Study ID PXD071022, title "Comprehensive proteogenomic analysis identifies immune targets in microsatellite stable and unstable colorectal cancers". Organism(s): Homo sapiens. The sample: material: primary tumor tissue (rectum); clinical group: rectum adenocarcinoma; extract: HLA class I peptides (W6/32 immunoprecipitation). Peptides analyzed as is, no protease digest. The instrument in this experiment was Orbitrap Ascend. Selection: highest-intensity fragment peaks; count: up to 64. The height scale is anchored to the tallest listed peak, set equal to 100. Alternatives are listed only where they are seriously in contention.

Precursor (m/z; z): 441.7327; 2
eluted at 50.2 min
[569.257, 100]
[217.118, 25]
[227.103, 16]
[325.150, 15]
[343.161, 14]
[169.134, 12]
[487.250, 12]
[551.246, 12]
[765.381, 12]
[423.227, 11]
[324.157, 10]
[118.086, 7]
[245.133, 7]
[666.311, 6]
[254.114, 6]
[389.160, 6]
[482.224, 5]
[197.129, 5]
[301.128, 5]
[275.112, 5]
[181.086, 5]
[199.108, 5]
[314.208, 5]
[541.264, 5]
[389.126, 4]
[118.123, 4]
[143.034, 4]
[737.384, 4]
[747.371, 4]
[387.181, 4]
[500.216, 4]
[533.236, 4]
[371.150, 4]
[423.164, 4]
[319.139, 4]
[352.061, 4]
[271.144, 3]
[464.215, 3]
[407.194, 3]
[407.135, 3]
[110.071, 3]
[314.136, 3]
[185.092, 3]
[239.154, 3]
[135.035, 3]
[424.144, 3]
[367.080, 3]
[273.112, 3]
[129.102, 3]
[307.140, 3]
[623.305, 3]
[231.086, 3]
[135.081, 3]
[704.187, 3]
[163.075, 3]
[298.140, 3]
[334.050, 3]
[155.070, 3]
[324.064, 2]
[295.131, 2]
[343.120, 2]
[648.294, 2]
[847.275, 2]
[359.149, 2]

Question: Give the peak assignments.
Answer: 118.086 is y1; 169.134 is internal PV-28; 185.092 is b2; 197.129 is internal PV; 199.108 is internal PE-28; 227.103 is internal PE; 254.114 is b3-18; 298.140 is internal APE; 314.208 is y3; 324.157 is internal PEP; 325.150 is b4-18; 343.161 is b4; 423.227 is internal PEPV; 482.224 is internal PSAPE; 541.264 is a6; 551.246 is b6-18; 569.257 is b6; 648.294 is b7-18; 666.311 is b7; 737.384 is a8; 747.371 is b8-18; 765.381 is b8

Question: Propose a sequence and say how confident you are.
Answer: SPSAPEPVV [0.98]

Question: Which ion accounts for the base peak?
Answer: It is b6 at m/z 569.257: the first 6 residues (SPSAPE), charge 1+.

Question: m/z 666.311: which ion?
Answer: At m/z 666.311 the ion is b7, which denotes the first 7 residues (SPSAPEP), charge 1+.

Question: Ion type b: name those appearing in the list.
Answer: b2, b4, b6, b7 and b8.

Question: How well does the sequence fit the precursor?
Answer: Error in ppm: +1.6 (calculated m/z 441.7320).